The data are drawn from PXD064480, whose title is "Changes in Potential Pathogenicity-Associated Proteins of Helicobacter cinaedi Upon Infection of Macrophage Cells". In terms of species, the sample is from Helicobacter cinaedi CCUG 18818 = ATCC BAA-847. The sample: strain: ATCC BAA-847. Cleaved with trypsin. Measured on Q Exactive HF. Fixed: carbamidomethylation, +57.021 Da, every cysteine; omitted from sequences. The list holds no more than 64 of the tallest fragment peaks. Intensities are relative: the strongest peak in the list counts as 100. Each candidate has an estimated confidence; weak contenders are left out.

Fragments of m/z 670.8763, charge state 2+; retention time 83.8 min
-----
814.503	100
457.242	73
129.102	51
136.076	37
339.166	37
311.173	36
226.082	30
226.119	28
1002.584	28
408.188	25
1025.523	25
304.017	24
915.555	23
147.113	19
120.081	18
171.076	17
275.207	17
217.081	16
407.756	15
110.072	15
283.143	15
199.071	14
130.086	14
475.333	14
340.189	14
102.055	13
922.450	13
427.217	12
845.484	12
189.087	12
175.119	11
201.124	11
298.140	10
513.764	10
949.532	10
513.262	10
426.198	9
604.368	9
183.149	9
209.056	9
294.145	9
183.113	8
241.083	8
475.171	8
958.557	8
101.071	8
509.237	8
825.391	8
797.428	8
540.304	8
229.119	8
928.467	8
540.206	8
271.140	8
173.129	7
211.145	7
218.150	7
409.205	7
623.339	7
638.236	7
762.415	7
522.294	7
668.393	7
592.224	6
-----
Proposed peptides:
* [Gln->pyro-Glu]-QNLSTPLESLKK	99%
PTMs: cyclisation to pyroglutamate on the N-terminus; Monoisotopic mass: 1339.7347 Da; Explained intensity: 46%; Bond coverage: 7 of 11; Protein's organism: Helicobacter cinaedi; Residues whose order the peaks leave open: Q1-N2, P6-L7, E8-L10
Fragment matches:
* 101.071 = immonium Q
* 102.055 = immonium E
* 129.102 = y1-H2O
* 130.086 = y1-NH3
* 147.113 = y1
* 209.056 = b2-NH3
* 226.082 = b2
* 275.207 = y2
* 311.173 = a3
* 339.166 = b3
* 340.189 = int(PLE)
* 407.756 = y7++
* 408.188 = b4-H2O
* 426.198 = b4
* 427.217 = int(PLES)
* 509.237 = b5-H2O
* 540.304 = int(PLESL)
* 604.368 = y5
* 814.503 = y7
* 915.555 = y8
* 1002.584 = y9